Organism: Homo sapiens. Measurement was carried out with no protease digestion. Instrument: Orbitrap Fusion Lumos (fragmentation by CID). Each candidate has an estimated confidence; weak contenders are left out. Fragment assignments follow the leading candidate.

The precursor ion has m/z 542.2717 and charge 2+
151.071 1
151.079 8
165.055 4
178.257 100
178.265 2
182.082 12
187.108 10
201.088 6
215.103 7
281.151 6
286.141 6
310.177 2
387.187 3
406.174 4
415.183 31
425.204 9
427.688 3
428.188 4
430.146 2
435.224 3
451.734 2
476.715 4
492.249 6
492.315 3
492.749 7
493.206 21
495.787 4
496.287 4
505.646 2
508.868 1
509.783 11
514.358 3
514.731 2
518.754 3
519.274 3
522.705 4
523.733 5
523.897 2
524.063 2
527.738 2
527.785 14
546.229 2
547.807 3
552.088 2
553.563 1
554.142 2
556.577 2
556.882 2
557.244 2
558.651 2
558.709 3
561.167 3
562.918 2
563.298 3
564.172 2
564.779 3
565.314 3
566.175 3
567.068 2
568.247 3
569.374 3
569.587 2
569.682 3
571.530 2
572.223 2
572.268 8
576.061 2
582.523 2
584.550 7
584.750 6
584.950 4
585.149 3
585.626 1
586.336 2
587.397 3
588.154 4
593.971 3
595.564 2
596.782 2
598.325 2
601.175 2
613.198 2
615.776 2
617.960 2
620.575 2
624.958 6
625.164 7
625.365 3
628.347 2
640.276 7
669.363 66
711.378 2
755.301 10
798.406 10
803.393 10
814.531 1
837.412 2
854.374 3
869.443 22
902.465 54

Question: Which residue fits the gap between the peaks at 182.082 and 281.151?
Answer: Peak-to-peak difference 99.069; matches valine (V), residue mass 99.068.

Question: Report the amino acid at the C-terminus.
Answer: That is tyrosine (Y).

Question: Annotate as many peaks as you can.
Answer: {"y1 +Y": 182.08, "y2 +V": 281.15, "y5 +PYK": 669.36, "y6 +E": 798.41, "y7 +A": 869.44, "y7(2+)": 435.22, "b2 +DV": 215.10, "b3 +A": 286.14, "b4 +E": 415.18, "b7 +PYK": 803.39, "b8 +V": 902.47, "b8(2+)": 451.73, "a2": 187.11, "a4": 387.19}

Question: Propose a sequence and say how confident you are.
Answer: DVAEPYKVY
ID confidence: 99%
Another precursor seems to contribute: EVVDFSSHY (2+), giving y3 406.17, y4 493.21, y5 640.28, y6 755.30, y7 854.37